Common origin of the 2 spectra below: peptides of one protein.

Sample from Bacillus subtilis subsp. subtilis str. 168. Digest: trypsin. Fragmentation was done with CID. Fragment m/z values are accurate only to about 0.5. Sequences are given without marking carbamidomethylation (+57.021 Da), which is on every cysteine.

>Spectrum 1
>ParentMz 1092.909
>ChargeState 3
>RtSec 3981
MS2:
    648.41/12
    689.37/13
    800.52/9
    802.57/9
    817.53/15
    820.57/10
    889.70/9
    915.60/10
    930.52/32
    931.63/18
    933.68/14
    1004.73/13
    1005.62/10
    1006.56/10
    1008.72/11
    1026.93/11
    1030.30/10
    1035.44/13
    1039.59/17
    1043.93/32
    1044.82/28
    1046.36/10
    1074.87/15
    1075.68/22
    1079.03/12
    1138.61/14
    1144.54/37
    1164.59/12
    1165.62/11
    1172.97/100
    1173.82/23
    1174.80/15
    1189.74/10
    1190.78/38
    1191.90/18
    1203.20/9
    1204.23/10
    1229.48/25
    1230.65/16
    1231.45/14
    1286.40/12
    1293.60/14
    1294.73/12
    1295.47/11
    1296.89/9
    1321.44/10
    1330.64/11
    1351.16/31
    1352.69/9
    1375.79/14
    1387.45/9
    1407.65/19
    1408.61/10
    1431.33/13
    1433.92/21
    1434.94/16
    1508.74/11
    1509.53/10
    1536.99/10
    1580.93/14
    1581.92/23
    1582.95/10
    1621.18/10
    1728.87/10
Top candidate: AFASSLDQIGPITRTVEDNAFLLQAISGVDK
How sure: 99%
Fragment assignments: 689.37 y7, 800.52 y8-NH3, 817.53 y8, 915.60 b9-H2O, 930.52 y9, 931.63 y9 13C, 933.68 b9, 1008.72 b19++, 1043.93 y10 or b20++, 1144.54 y21++, 1172.97 y22++, 1190.78 y11, 1191.90 y11 13C, 1229.48 y23++, 1293.60 y24++, 1321.44 b25-H2O++, 1330.64 b25++, 1351.16 y25++, 1375.79 y13, 1407.65 y26++, 1508.74 b29++

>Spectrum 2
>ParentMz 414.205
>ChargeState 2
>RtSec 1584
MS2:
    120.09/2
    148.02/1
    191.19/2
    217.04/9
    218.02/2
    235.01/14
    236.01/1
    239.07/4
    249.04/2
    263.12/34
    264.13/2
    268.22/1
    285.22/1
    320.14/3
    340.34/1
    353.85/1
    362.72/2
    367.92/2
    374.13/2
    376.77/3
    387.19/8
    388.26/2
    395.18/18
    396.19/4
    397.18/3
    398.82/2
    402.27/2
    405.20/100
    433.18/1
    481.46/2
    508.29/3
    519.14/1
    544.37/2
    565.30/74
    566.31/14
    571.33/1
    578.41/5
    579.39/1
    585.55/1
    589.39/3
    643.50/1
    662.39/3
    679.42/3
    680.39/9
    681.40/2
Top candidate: FDGIRYG
How sure: 99%
Fragment assignments: 235.01 a2, 239.07 y2, 263.12 b2, 320.14 b3, 376.77 b6++, 395.18 y3, 396.19 y3 13C, 405.20 precursor-H2O++, 508.29 y4, 565.30 y5, 566.31 y5 13C, 589.39 b5, 662.39 y6-H2O, 680.39 y6, 681.40 y6 13C

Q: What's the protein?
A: Glutamyl-tRNA(Gln) amidotransferase subunit A (gatA, O06491).

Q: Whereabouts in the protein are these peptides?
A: AFASSLDQIGPITRTVEDNAFLLQAISGVDK (205-235), FDGIRYG (324-330).

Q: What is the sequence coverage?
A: That is 38 of 485 residues, so 8%.